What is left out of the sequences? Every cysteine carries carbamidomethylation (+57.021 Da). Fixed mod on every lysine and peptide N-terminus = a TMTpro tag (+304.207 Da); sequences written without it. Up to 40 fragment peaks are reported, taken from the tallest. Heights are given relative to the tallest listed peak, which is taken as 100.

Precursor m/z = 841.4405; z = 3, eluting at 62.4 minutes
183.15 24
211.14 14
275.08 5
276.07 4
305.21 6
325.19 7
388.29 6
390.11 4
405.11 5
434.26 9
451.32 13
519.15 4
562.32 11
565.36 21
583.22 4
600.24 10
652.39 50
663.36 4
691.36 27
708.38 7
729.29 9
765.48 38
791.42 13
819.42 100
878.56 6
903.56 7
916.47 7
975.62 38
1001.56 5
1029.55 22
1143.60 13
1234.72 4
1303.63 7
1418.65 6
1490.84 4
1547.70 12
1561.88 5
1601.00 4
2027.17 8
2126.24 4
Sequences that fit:
#1 EQEQPLNCDEPILSNK	near certain, 99%
Modified residues: only the fixed ones
Molecular formula: C95[13C]14H178N24[15N]4O37S
Theoretical neutral mass: 2521.2979 Da
Precursor mass error: +0.7 ppm
Explained intensity: 90%
Backbone bonds with an ion: 15 of 15
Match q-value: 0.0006
From protein: Phosphatidylethanolamine-binding protein 1 (Pebp1, P31044)
Protein positions: 126-141
Taxon: Rattus norvegicus
Termini: one end was not made by the enzyme
Order not fixed by the main ion series: none
Peaks accounted for: {"y1": 451.32, "y2": 565.36, "y3": 652.39, "y4": 765.48, "y5": 878.56, "y6": 975.62, "b1": 434.26, "b2": 562.32, "b3": 691.36, "b4": 819.42, "b5": 916.47, "b6": 1029.55, "b7": 1143.60, "b8": 1303.63, "b9": 1418.65, "b10": 1547.70, "a3": 663.36, "a4": 791.42, "a6": 1001.56, "internal PL-CO": 183.15, "internal PL": 211.14, "internal NC": 275.08, "internal CD": 276.07, "internal PLN": 325.19, "internal NCD": 390.11, "internal CDE": 405.11, "internal NCDE": 519.15, "internal PLNCD": 600.24, "internal PLNCDE": 729.29, "whole tag": 305.21}

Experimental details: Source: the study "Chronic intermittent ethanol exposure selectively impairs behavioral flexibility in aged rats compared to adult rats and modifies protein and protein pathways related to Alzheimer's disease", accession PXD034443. The sample was taken from Rattus norvegicus. Sample details: material: hippocampus; time: aged (70 weeks old at start); tmt mix: ethanol gavage and water gavage rats; fraction: 13. The protease here was trypsin. The instrument in this experiment was Q Exactive HF.